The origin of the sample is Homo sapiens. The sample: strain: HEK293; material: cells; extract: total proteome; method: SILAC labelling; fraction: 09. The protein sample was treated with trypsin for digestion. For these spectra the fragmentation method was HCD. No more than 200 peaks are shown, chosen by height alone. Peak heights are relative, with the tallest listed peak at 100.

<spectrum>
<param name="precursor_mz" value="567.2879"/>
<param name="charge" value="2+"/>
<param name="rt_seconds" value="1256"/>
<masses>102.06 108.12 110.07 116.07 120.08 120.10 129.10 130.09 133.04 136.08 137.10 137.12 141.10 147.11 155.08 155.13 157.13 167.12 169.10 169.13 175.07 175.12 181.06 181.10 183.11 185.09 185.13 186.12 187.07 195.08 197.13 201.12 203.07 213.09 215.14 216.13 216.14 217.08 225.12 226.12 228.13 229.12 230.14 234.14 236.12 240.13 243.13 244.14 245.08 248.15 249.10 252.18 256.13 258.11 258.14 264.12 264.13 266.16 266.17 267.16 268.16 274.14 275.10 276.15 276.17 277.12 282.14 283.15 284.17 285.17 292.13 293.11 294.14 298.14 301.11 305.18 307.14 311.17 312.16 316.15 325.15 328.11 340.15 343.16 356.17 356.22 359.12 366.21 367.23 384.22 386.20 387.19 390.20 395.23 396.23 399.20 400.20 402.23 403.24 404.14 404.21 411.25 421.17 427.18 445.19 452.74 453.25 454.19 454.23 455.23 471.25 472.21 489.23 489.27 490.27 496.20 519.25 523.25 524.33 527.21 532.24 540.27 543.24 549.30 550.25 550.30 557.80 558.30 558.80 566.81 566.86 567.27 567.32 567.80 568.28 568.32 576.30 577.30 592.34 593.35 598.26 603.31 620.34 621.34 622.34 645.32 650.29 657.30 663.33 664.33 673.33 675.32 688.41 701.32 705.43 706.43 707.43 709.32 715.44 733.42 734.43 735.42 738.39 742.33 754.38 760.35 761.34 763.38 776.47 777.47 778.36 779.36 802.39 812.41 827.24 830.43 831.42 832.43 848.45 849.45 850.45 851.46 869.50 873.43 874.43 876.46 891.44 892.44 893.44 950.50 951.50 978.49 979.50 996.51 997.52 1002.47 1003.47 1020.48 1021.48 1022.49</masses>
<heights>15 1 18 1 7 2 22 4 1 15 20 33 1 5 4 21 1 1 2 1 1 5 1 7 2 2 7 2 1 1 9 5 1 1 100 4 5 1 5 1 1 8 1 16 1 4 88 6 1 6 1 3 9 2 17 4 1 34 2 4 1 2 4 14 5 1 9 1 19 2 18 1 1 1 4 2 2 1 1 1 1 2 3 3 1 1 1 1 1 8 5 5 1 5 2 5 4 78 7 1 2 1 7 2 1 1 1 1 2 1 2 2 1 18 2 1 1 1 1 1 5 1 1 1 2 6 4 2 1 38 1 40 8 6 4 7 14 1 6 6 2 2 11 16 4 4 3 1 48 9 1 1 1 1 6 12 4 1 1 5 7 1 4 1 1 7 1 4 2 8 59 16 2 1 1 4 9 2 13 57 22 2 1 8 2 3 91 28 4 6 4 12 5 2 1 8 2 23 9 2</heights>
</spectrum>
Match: IELDSSSPASK 0.99
Modifications: none | Elemental formula: C47H80N12O20 | Intensity explained: 49% | Bond coverage: 10 of 10 | Protein: Cyclin-dependent kinase 2-interacting protein (CINP, Q9BW66) | Measured neutral mass: 1132.561 Da | Order taken from the database: none
Ion assignments: imm E at 102.06; y1-H2O+ at 129.10; y1-NH3+ at 130.09; PA-CO internal at 141.10; y1+ at 147.11; PA internal at 169.10; SS internal at 175.07; SP internal at 185.09; LD-CO internal at 201.12; DS internal at 203.07; a2+ at 215.14; y2-H2O+ at 216.13; a2+ M+1 at 216.14; b2-H2O+ at 225.12; LD internal at 229.12; y2+ at 234.14; b2+ at 243.13; b2+ M+1 at 244.14; SPA internal at 256.13; LDS-H2O internal at 298.14; y3+ at 305.18; LDS internal at 316.15; SSPA internal at 343.16; b3+ at 356.22; y4-H2O+ at 384.22; y4+ at 402.23; y4+ M+1 at 403.24; ELDS internal at 445.19; y5+ at 489.27; y5+ M+1 at 490.27; b5-H2O+ at 540.27; y6+ at 576.30; y6+ M+1 at 577.30; y7+ at 663.33; y7+ M+1 at 664.33; y8-H2O+ at 760.35; y8+ at 778.36; y8+ M+1 at 779.36; y9-H2O+ at 873.43; y9-H2O+ M+1 at 874.43; y9+ at 891.44; y9+ M+1 at 892.44; y9+ M+2 at 893.44; y10-H2O+ at 1002.47; y10-H2O+ M+1 at 1003.47; y10+ at 1020.48; y10+ M+1 at 1021.48; y10+ M+2 at 1022.49